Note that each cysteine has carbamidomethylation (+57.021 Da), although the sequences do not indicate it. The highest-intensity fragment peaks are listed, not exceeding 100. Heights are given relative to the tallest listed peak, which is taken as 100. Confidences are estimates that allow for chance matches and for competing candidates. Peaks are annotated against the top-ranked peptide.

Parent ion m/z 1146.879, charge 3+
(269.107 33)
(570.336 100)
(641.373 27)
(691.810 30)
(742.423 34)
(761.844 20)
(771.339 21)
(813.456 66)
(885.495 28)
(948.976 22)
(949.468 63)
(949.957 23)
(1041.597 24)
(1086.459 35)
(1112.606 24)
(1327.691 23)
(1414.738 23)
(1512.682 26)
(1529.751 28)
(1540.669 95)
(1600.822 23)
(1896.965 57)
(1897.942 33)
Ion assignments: 570.336 y5, 641.373 y6, 742.423 y7, 813.456 y8, 1112.606 y11, 1327.691 y13, 1414.738 y14, 1529.751 y15, 1600.822 y16, 1896.965 y19, 948.976 y19^2, 269.107 b2, 1086.459 b9, 691.810 b12^2, 1540.669 b14, 761.844 b14-H2O^2, 1512.682 a14
Best candidate: MHTDTTRENPQASAPQAADSSQDLAATAPGQLR at M+2 90%
Mods: none
Explained intensity: 78%
Cleavages seen: 13 of 32
Protein match: Ribonucleoside-diphosphate reductase (nrdA, Q9I4I1)
Residues whose order the peaks leave open: M1-H2, T3-N9, P10-A12, S13-A14, P15-A17, S21-Q22, D23-A25, P29-R33

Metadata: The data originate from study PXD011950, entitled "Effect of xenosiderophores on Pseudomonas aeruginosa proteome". The analysed material came from Pseudomonas aeruginosa PAO1. The sample: strain: PAO1; material: cell lysate; medium: iron-starvation medium. Proteolysis: trypsin. MS used: Q Exactive.